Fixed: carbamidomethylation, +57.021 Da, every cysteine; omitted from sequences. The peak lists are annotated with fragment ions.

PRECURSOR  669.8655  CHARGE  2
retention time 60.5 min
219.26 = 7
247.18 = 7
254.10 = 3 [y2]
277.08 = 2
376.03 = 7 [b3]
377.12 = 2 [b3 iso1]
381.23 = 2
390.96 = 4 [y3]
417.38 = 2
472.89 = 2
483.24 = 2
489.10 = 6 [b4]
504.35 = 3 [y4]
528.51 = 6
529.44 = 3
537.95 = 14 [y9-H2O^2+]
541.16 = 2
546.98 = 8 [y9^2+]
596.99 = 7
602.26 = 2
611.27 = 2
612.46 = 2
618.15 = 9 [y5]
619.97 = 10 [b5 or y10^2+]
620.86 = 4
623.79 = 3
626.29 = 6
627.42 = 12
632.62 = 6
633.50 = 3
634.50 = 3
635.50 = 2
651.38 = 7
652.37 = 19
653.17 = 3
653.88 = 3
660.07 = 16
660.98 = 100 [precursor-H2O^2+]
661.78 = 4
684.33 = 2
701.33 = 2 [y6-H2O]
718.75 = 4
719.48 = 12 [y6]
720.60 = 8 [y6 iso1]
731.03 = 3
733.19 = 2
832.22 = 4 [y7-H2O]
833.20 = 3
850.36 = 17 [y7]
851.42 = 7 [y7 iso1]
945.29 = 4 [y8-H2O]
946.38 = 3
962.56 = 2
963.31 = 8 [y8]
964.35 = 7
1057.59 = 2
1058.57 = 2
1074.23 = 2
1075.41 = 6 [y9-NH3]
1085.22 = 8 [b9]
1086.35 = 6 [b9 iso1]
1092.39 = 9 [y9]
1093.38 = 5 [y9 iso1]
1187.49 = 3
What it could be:
- VFELMTNLHTK(+6.02) (99%)
Modifications: a heavy SILAC label on K11 | Theoretical neutral mass: 1337.7109 Da | Mass error: +4.2 ppm | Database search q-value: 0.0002 | Protein match: Proteasome activator complex subunit 1 (Psme1, P97371) | Position in protein: 156-166 | Organism: Mus musculus | Observed mass: 1337.716 Da | Order taken from the database: V1-F2, T10-K11

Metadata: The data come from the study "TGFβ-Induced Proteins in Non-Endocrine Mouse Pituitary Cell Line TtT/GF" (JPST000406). The sample under study is from Mus musculus. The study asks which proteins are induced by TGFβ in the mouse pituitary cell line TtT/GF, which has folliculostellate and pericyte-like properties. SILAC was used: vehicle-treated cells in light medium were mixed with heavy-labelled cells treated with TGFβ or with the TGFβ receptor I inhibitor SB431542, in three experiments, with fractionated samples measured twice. Conditions of this sample: strain: TtT/GF; material: cultured cells; silac mix: vehicle (light) and SB431542 TGFβ receptor I inhibitor (heavy); fraction: fraction 15. Peptides were produced with trypsin as the protease. MS instrument: LTQ Orbitrap. Fragments were measured at unit resolution, so match them within 0.5 m/z.